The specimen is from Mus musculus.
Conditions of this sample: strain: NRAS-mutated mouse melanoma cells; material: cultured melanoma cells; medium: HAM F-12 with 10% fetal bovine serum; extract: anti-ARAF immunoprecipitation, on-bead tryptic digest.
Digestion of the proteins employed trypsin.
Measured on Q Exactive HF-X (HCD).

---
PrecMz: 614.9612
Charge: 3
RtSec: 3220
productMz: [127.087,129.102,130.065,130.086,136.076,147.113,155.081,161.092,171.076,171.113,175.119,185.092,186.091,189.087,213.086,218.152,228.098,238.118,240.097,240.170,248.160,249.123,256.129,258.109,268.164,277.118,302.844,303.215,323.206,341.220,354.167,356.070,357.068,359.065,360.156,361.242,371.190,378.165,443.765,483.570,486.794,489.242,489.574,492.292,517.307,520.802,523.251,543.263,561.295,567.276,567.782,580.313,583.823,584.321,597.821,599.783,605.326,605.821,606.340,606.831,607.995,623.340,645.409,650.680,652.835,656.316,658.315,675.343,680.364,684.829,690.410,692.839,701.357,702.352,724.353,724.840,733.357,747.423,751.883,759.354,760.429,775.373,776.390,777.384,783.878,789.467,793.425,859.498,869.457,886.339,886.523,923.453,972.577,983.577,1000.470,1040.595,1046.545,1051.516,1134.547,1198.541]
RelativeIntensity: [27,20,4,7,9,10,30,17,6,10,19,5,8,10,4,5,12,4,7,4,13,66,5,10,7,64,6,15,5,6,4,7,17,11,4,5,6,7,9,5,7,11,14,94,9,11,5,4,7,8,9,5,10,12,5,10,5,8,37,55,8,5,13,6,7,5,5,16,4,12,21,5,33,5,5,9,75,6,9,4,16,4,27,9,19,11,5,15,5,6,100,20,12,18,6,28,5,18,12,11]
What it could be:
#1 FETPGIM(+15.99)QFTNEEKR (confidence 0.99)
Molecular formula: C80H123N21O27S; Calculated monoisotopic mass: 1841.8618 Da; Matched intensity: 38%; Backbone bonds with an ion: 12 of 14; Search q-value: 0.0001; Protein: 2-oxoglutarate dehydrogenase complex component E1 (Ogdh, Q60597); Location: 238-252; Residues the ladder does not order: F1-E2
Fragment annotation: y1 (175.119), internal TPG-H2O (238.118), a2 (249.123), internal TPG (256.129), internal PGI (268.164), b2 (277.118), y2 (303.215), b3-H2O (360.156), b3 (378.165), y12(3+) (489.242), y12(3+) 13C (489.574), internal PGIM(+15.99)Q (543.263), y4 (561.295), y9-CH4SO(2+) (567.782), y9(2+) (599.783), y11-CH4SO(2+) (652.835), y10(2+) (656.316), y5-NH3 (658.315), y5 (675.343), y11(2+) (684.829), y12-CH4SO(2+) (701.357), y12-H2O(2+) (724.353), y12-NH3(2+) (724.840), y12(2+) (733.357), y13-CH4SO(2+) (751.883), y6-NH3 (759.354), y13-NH3(2+) (775.373), y6 (776.390), y13(2+) (783.878), y7 (923.453), y8 (1051.516), y9-CH4SO (1134.547), y9 (1198.541)